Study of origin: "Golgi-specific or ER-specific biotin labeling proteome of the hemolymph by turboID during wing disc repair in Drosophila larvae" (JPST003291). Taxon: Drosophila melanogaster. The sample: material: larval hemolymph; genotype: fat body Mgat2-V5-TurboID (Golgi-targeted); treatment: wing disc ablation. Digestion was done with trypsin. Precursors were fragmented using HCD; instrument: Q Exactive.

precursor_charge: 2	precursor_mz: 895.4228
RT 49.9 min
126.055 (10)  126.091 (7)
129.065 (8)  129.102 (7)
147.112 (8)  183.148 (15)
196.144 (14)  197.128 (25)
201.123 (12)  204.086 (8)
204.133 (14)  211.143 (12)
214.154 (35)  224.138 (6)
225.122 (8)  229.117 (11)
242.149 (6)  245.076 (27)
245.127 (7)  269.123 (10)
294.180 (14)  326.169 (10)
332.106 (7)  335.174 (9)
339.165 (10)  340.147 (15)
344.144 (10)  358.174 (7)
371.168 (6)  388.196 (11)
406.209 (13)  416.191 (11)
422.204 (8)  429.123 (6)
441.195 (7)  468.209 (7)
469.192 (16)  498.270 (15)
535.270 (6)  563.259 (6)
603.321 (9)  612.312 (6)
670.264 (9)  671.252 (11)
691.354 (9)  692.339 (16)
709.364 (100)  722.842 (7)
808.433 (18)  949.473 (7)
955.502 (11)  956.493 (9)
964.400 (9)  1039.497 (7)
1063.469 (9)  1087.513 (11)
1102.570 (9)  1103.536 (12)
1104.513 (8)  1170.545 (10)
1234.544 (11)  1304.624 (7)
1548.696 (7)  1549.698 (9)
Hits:
1) QIDESDFFVPNGFFK, 0.99
PTMs: none | Formula: C85H116N18O25 | Theoretical neutral mass: 1788.8359 Da | Share of listed intensity explained: 60% | Cleavages seen: 10 of 14 | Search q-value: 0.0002 | Neutral mass: 1788.831 Da
Fragment matches:
709.364 y6
214.154 a2
245.076 int(DE)
197.128 int(VP)
808.433 y7
469.192 b4-NH3
692.339 y6-NH3
340.147 b3-NH3
498.270 y4
294.180 y2
416.191 int(PNGF)
671.252 b6-NH3
955.502 y8
339.165 b3-H2O
269.123 int(PNG)
1549.698 y13 iso1
1102.570 y9
964.400 b8-H2O
670.264 b6-H2O
1063.469 b9-H2O
147.112 y1
225.122 b2-NH3
1304.624 y11
129.102 y1-H2O
1548.696 y13
468.209 b4-H2O
332.106 int(DES)
224.138 b2-H2O
242.149 b2
612.312 y5
563.259 int(PNGFF)
Probably co-isolated: VEDPLM[Oxidation]FEEYIAMGK (2+, m/z 894.42): y2 204.133, b2 229.117, y3 335.174, b3 344.144, y4 406.209, b4 441.195, y9 1087.513, y10 1234.544